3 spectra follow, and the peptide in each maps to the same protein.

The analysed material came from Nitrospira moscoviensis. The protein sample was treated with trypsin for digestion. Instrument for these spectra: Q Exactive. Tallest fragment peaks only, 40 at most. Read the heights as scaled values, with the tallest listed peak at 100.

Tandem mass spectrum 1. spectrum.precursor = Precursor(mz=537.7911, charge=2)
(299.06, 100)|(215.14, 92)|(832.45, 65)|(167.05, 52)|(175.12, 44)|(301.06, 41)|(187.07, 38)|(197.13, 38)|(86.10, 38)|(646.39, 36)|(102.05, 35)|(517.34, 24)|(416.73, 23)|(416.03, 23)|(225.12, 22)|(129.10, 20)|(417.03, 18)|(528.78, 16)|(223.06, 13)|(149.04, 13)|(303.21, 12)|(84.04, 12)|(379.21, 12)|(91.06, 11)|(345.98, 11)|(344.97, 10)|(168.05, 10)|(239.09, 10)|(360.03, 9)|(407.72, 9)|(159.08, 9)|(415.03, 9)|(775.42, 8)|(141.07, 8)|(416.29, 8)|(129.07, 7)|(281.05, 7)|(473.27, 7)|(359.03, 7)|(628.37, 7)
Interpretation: ELGEETLKR, 0.99
Fragment matches: [(175.12, "y1 +R"), (303.21, "y2 +K"), (416.29, "y3 +L"), (517.34, "y4 +T"), (646.39, "y5 +E"), (775.42, "y6 +E"), (832.45, "y7 +G"), (416.73, "y7^2"), (473.27, "y8^2 +L"), (628.37, "y5-H2O"), (379.21, "y6-H2O^2"), (407.72, "y7-H2O^2"), (225.12, "b2-H2O"), (102.05, "a1"), (215.14, "a2"), (528.78, "prec-H2O^2"), (159.08, "int GE-CO"), (187.07, "int GE"), (84.04, "Imm-E-H2O"), (86.10, "Imm-L/I")]

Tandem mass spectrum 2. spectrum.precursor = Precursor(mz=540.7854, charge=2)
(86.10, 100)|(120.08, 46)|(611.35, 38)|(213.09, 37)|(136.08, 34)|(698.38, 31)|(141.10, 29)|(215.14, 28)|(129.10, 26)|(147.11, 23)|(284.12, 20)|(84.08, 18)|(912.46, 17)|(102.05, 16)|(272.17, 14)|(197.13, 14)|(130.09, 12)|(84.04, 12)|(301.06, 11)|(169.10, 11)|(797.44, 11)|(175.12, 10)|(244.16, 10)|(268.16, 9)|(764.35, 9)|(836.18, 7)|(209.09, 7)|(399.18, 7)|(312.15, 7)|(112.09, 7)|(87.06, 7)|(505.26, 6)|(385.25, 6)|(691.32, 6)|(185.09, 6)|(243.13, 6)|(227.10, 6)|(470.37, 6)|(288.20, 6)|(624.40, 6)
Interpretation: APDVSPEIPR, 0.99
Fragment matches: [(175.12, "y1 +R"), (272.17, "y2 +P"), (385.25, "y3 +I"), (611.35, "y5 +PE"), (698.38, "y6 +S"), (797.44, "y7 +V"), (912.46, "y8 +D"), (505.26, "y9^2 +P"), (169.10, "b2 +AP"), (284.12, "b3 +D"), (141.10, "a2"), (185.09, "int SP"), (209.09, "int PE-H2O"), (213.09, "int PD"), (215.14, "int EI-CO"), (227.10, "int PE"), (243.13, "int EI"), (312.15, "int PDV"), (399.18, "int PDVS"), (84.04, "Imm-E-H2O"), (86.10, "Imm-L/I"), (102.05, "Imm-E"), (112.09, "Imm-R-NH3")]

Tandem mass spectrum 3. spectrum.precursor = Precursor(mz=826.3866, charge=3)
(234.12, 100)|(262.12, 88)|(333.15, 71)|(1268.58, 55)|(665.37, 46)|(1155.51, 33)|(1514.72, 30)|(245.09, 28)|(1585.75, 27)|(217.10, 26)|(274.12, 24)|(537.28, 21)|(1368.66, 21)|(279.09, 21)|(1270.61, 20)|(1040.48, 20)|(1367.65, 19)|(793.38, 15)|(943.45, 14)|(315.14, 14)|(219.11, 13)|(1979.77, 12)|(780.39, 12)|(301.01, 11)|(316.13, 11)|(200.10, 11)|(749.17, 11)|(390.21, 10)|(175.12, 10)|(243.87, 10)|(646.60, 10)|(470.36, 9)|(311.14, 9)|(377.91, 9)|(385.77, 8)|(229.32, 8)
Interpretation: NFAAGMSGGVAFVLDEMDKFQSR, 0.99
Fragment matches: [(175.12, "y1 +R"), (390.21, "y3 +QS"), (537.28, "y4 +F"), (665.37, "y5 +K"), (780.39, "y6 +D"), (1040.48, "y8 +EM"), (1155.51, "y9 +D"), (1268.58, "y10 +L"), (1367.65, "y11 +V"), (1514.72, "y12 +F"), (1585.75, "y13 +A"), (793.38, "y13^2"), (943.45, "y17^2"), (262.12, "b2 +NF"), (333.15, "b3 +A"), (245.09, "b2-NH3"), (315.14, "b3-H2O"), (316.13, "b3-NH3"), (234.12, "a2"), (200.10, "int AAG"), (219.11, "int FA")]

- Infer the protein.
  Glutamate synthase [NADPH] large chain (gltB, A0A0K2GHL8).